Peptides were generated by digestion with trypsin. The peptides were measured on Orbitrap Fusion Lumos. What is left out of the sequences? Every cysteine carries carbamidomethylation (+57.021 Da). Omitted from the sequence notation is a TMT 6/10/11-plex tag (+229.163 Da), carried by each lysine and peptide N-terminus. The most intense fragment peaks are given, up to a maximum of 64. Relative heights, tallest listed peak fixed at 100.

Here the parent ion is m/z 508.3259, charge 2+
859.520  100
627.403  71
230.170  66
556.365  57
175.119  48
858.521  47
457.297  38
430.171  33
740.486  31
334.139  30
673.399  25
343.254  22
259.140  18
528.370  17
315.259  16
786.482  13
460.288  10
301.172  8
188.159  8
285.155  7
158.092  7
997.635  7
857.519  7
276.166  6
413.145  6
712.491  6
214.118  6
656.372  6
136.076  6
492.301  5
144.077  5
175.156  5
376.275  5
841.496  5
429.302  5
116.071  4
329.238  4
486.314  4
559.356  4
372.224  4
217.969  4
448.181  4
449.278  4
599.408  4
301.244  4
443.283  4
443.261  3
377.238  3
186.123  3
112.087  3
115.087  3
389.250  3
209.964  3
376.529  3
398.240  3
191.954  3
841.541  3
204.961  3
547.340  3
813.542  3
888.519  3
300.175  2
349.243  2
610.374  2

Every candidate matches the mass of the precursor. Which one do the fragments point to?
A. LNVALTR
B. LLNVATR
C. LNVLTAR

Choice A (LNVALTR).

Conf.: very high
Labelled peaks:
627.403  b4
230.170  intact tag
556.365  b3
175.119  y1
457.297  b2
740.486  b5
673.399  y6
343.254  b1
259.140  y2-NH3
528.370  a3
315.259  a1
460.288  y4
285.155  int NVA
158.092  y1-NH3
276.166  y2
712.491  a5
214.118  int NV
656.372  y6-NH3
429.302  a2
559.356  y5
372.224  y3-NH3
599.408  a4
443.261  y4-NH3
186.123  int NV-CO
112.087  imm(R-NH3)
389.250  y3
398.240  int NVAL
841.541  b6
813.542  a6
610.374  b4-NH3